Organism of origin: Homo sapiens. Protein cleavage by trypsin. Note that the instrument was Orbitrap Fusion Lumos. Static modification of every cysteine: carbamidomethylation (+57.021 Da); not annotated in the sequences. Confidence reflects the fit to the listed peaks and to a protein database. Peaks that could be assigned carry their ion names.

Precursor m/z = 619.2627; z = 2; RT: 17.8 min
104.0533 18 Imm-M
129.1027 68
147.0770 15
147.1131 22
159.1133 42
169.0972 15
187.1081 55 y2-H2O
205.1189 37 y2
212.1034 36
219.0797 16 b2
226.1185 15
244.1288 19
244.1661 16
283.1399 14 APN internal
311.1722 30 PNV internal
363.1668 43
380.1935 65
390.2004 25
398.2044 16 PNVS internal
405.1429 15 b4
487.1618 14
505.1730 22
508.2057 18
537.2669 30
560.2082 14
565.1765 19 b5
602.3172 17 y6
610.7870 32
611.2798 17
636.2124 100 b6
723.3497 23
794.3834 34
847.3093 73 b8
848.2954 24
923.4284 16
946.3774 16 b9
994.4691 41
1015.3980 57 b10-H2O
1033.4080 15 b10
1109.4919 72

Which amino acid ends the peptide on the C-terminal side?
The residue is serine (S).

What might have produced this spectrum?
  MSGECAPNVSVS: high, 99%

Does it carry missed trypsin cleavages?
Missed cleavages: none.

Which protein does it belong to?
Keratin, type II cytoskeletal 1 (KRT1, P04264), residues 493 to 504.

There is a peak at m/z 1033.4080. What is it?
The annotation at m/z 1033.4080 is b10, which stands for the first 10 residues (MSGECAPNVS), charge 1+.

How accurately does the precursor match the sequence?
The calculated m/z is 619.2630, so the error is -0.5 ppm.